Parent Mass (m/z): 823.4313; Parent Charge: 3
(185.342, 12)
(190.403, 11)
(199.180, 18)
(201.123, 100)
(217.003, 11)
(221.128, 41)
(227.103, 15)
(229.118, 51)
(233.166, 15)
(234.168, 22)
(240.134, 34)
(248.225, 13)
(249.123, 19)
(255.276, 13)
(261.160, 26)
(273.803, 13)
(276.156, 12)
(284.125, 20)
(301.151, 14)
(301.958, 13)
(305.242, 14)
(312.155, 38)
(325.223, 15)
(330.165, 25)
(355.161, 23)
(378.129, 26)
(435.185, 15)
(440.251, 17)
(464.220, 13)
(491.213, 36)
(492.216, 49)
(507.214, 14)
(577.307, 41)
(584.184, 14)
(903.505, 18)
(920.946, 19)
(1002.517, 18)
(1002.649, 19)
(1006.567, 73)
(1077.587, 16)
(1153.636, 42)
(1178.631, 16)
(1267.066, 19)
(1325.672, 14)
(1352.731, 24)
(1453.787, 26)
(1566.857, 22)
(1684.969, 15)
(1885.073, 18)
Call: DLTFADPAALTAQFPAHAQIIEK (confidence 90%)
Chemical formula: C113H174N28O34 | Cleavages seen: 9 of 22 | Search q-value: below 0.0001 | Neutral mass: 2467.272 Da
Fragment ions: y2 at 276.156, y9 at 1006.567, y10 at 1153.636, y12 at 1352.731, y13 at 1453.787, y14 at 1566.857, y17²⁺ at 903.505, b2 at 229.118, b3 at 330.165, b3-H2O at 312.155, a2 at 201.123, int PAA at 240.134, int ADP at 284.125, int TAQ at 301.151, int ADPA at 355.161, int TFAD at 435.185

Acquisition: The material is from Chlorobaculum tepidum TLS. Lysis in S-TRAP buffer, TCEP/IAA, S-TRAP digestion, C18 desalting; nanoLC (C18, 45 min gradient for globules, 180 min for cells) on Orbitrap Fusion Lumos, DDA, HCD. Conditions of this sample: material: whole cell lysate; time: 40 hours post incubation. Proteolysis was carried out with trypsin. MS2 fragmentation method: HCD.